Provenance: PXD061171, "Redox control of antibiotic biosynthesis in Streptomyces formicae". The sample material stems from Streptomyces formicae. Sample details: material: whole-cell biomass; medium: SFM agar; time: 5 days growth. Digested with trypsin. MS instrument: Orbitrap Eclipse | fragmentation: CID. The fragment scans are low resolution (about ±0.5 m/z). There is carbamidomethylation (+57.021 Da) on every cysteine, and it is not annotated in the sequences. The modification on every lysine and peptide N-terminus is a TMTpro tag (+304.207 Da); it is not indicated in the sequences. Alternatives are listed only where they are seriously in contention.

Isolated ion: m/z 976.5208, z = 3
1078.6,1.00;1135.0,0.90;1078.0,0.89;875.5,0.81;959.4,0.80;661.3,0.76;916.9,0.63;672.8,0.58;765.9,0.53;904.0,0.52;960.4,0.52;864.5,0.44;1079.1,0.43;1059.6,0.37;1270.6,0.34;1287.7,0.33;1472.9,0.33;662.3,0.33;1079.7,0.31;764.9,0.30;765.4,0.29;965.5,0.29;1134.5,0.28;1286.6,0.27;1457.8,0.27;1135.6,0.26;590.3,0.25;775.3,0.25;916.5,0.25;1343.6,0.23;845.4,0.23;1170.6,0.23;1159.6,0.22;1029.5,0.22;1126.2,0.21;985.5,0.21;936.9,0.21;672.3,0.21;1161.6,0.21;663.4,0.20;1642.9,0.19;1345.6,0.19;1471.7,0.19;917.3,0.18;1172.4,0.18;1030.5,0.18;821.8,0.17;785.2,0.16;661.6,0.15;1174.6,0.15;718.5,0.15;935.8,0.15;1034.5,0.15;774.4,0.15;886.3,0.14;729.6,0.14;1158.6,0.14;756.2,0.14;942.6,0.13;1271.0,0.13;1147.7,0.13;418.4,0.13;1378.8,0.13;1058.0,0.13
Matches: {"IGIEAQIENAQGLNNVNAIAEASQR": "99%"}
PTMs: only the fixed ones | Elemental formula: C117[13C]7H208N36[15N]2O43 | Precursor mass error: -0.9 ppm | Share of listed intensity explained: 34% | Cleavages seen: 16 of 24 | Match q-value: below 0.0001 | Measured neutral mass: 2926.541 Da | Order taken from the database: G2-I3, E4-Q6, N9-A10, E21-R25
Fragment annotation:
418.4,b1
590.3,y5
661.3,y6
764.9,b12(2+)
774.4,y7
821.8,b13(2+)
845.4,y8
916.5,b6
935.8,b15(2+)
959.4,y9
960.4,y9+i
985.5,b16(2+)
1029.5,b7
1030.5,b7+i
1078.0,b18(2+)
1134.5,b19(2+)
1158.6,b8
1170.6,y22(2+)
1172.4,y11
1286.6,y12
1343.6,b10
1471.7,b11